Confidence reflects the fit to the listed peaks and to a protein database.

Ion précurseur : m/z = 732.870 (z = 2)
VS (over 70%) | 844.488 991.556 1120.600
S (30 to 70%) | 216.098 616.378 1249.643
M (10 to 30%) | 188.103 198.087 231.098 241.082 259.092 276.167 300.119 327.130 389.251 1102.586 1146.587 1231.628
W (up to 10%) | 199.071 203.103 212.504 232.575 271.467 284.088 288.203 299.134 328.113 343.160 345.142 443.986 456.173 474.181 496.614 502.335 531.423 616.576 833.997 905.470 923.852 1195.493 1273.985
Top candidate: NTEEFIDNILTR (0.99)
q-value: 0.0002
Protein match: Protein translocase subunit SecY (secY, Q8KAJ1)
Assignments:
* 991.556 = y8
* 1120.600 = y9
* 844.488 = y7
* 1249.643 = y10
* 216.098 = b2
* 616.378 = y5
* 188.103 = a2
* 198.087 = b2-H2O
* 327.130 = b3-H2O
* 389.251 = y3
* 259.092 = internal-EE
* 1231.628 = y10-H2O
* 276.167 = y2
* 241.082 = internal-EE-H2O
* 1102.586 = y9-H2O
* 231.098 = internal-TE
* 199.071 = b2-NH3
* 343.160 = internal-IDN
* 203.103 = internal-TE-CO
* 456.173 = b4-H2O
* 328.113 = b3-NH3
* 345.142 = b3
* 474.181 = b4
* 502.335 = y4

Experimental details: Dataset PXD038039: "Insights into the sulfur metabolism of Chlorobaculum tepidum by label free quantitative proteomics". Organism of origin: Chlorobaculum tepidum TLS. The digesting enzyme was trypsin. Tandem mass spectra were obtained by HCD.